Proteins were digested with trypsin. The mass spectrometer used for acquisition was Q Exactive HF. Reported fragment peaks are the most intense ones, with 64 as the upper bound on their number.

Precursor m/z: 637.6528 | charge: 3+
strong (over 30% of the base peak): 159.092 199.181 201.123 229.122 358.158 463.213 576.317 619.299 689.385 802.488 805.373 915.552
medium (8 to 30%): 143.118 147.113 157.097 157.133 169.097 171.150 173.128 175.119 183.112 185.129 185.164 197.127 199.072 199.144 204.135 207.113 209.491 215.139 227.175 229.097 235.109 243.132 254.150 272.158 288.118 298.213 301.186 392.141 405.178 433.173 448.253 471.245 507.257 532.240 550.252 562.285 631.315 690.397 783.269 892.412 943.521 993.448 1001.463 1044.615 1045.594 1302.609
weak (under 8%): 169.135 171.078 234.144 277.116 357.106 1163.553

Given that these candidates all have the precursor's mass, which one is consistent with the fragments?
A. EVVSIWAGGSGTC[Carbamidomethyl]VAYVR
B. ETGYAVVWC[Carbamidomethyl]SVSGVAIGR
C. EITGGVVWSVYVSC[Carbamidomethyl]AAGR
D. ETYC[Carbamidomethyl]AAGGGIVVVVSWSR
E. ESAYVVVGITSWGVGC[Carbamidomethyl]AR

Choose E, ESAYVVVGITSWGVGC[Carbamidomethyl]AR. Series b and y, matched ions: 2 for A, 2 for B, 2 for C, 2 for D and 10 for E.

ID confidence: secure
Assignments:
| m/z | ion |
|---|---|
| 159.092 | imm W |
| 175.119 | y1 |
| 199.072 | b2-H2O |
| 288.118 | b3 |
| 298.213 | internal-VVV |
| 433.173 | b4-H2O |
| 463.213 | y4 |
| 532.240 | b5-H2O |
| 550.252 | b5 |
| 562.285 | y5 |
| 619.299 | y6 |
| 631.315 | b6-H2O |
| 805.373 | y7 |
| 892.412 | y8 |
| 993.448 | y9 |
| 1163.553 | y11 |